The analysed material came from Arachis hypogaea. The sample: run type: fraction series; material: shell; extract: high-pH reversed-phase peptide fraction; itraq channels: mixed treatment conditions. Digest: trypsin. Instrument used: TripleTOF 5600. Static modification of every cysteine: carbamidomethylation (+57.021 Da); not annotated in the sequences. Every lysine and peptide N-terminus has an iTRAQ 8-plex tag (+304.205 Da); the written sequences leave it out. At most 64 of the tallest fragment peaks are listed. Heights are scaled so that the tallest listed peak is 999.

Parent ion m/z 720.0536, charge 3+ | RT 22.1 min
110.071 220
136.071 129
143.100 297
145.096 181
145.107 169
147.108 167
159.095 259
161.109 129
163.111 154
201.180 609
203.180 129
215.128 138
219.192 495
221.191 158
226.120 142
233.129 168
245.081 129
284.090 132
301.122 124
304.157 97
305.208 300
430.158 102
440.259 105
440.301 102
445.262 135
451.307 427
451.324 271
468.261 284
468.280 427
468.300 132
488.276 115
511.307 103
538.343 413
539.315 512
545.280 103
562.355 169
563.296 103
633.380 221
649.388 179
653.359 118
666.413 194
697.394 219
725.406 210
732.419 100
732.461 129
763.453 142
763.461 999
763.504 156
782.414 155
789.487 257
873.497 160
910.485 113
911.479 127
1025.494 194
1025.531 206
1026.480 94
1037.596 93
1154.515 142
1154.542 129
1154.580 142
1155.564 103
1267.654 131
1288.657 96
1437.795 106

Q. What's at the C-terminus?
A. Lysine, symbol K.

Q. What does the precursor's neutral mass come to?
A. Neutral mass: 2157.139 Da; formula: (m/z − 1.00728) × 3.

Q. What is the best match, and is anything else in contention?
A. YAWGQDELQPQSK, probability 99%

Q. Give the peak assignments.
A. int(GQDE) 430.158; y1 451.324; b1 468.280; y2 538.343; b2 539.315; y3-NH3 649.388; y3 666.413; a3 697.394; b3 725.406; y4 763.461; b4 782.414; y5-H2O 873.497; b5 910.485; b6 1025.494; b7 1154.542

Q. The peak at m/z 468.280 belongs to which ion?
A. The annotation at m/z 468.280 is b1, which stands for the first residue (Y), charge 1+.

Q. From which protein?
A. alpha-1,2-Mannosidase (Ahy_A09g046753, A0A445BQU4), residues 125 to 137; it is shared, with other genes numbering 1.